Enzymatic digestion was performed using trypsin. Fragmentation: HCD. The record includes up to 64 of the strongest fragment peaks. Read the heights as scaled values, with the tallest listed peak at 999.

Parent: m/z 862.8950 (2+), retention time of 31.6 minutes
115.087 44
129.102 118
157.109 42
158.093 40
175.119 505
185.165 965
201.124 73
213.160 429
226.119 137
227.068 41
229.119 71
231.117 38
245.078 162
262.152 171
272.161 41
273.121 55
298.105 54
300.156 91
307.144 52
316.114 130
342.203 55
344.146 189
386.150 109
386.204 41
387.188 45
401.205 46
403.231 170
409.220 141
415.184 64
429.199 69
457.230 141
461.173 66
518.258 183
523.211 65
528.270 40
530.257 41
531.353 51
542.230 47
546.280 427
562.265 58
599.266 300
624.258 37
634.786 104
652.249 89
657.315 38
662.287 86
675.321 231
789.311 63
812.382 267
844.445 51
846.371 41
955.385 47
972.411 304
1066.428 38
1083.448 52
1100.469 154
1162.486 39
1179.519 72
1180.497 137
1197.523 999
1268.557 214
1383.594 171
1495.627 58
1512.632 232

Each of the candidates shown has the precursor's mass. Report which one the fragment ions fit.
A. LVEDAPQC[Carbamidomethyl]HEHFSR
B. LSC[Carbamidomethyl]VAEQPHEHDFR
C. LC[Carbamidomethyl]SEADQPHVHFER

A: LVEDAPQC[Carbamidomethyl]HEHFSR.

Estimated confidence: 99%
Fragment assignments: 175.119: y1, 262.152: y2, 409.220: y3, 546.280: y4, 675.321: y5, 812.382: y6, 972.411: y7, 1100.469: y8, 1197.523: y9, 599.266: y9++, 1268.557: y10, 634.786: y10++, 1383.594: y11, 1512.632: y12, 213.160: b2, 342.203: b3, 457.230: b4, 528.270: b5, 1179.519: b10, 157.109: y1-H2O, 158.093: y1-NH3, 657.315: y5-H2O, 955.385: y7-NH3, 1083.448: y8-NH3, 542.230: y8-NH3++, 1180.497: y9-NH3, 1162.486: b10-NH3, 185.165: a2, 201.124: internal VE-CO, 226.119: internal PQ, 227.068: internal ED-H2O, 229.119: internal VE, 245.078: internal ED, 298.105: internal EDA-H2O, 316.114: internal EDA, 344.146: internal VED, 386.150: internal PQC[Carbamidomethyl], 415.184: internal VEDA, 523.211: internal PQC[Carbamidomethyl]H, 652.249: internal PQC[Carbamidomethyl]HE, 789.311: internal PQC[Carbamidomethyl]HEH